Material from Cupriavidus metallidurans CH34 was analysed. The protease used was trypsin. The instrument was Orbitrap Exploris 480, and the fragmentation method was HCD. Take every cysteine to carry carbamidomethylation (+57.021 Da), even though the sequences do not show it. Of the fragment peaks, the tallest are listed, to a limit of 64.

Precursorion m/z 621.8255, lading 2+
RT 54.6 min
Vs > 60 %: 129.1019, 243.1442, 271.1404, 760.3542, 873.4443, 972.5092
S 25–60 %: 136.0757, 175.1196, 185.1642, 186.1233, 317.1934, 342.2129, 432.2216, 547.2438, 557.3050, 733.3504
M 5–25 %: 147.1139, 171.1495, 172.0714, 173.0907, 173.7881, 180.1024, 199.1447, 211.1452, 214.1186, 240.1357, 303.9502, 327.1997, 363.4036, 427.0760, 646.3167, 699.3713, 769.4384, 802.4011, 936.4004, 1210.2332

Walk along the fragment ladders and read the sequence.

For the precursor at m/z 621.8255 in charge state 2+, the neutral mass is 1241.636 Da.

The y series is read from the C-terminus and starts from water plus a proton (19.018):
y1 175.1196: +156.1018 = R
y3 317.1934: +142.0738 = a mass that would fit A + A
y4 432.2216: +115.0282 = D
y5 547.2438: +115.0222 = a mass that would fit D
y6 646.3167: +99.0729 = V
y7 760.3542: +114.0375 = N
y8 873.4443: +113.0901 = L/I
y9 972.5092: +99.0649 = V
MH+ - last y ion: 270.13 = possibly N + R

b ladder, starting at 1.007 for a proton, read from the N-terminus:
b? 172.0714: +171.0641 = possibly G + N
b? 271.1404: +99.0690 = V

These singly charged ions give only part of the sequence: [171.0641 Da]VVLNV[115.0222 Da]D[142.0738 Da]R. Each L may be isoleucine.

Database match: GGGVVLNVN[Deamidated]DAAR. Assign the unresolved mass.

The gap of 171.0641 is GGG, calculated 171.064.
The gap of 115.0222 is N[Deamidated], calculated 115.027.
The gap of 142.0738 is AA, calculated 142.074.
Peptide mass: 1241.636 Da (calculated).

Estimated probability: 99%
Peak labels:
- y1, 175.1196
- y3, 317.1934
- y4, 432.2216
- y5, 547.2438
- y6, 646.3167
- y7, 760.3542
- y8, 873.4443
- y9, 972.5092
- b3, 172.0714
- b4, 271.1404
- a4, 243.1442
- VV-CO internal, 171.1495
- NV-CO internal, 186.1233
- VV internal, 199.1447
- NV internal, 214.1186